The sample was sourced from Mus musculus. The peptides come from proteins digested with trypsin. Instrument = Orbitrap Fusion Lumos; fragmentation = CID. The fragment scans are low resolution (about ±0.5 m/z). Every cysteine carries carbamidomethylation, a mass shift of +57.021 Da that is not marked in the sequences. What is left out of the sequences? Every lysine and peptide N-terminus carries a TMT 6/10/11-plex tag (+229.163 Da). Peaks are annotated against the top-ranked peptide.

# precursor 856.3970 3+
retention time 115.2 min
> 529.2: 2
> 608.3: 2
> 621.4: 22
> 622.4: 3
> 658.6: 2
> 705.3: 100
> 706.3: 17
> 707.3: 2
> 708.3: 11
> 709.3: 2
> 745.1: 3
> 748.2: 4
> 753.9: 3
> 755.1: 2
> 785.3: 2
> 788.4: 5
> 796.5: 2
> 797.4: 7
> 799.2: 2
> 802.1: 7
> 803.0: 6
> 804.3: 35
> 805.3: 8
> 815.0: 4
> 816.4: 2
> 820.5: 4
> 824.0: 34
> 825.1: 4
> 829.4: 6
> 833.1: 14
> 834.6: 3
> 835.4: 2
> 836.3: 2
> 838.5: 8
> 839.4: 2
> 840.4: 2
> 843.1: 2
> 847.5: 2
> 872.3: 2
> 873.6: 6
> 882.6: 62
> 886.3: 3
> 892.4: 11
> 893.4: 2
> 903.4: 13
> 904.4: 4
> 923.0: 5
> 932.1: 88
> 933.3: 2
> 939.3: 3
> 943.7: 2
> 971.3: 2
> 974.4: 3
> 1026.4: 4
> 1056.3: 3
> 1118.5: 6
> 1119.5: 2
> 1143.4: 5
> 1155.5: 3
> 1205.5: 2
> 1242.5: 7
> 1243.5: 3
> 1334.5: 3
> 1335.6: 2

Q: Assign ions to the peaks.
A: y5 608.3, y6 705.3, y7 804.3, y8 903.4, y16 2+ 838.5, b3 621.4, b4 708.3, b6 892.4, b8 1118.5, b9 1205.5, b10 1334.5, b12 2+ 753.9, b13 2+ 797.4, b14 2+ 833.1, b15 2+ 882.6, b16 2+ 932.1, b14-H2O 2+ 824.0, b3 isotope 622.4, y6 isotope 706.3, b4 isotope 709.3, b6 isotope 893.4, y8 isotope 904.4, b8 isotope 1119.5, b10 isotope 1335.6

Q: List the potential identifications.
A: YDISPSPESEGDSAVVPGCESR
Conf.: 0.99
Also possible: n/a

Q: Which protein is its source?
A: Beta-taxilin (Txlnb, Q8VBT1), residues 634 to 655.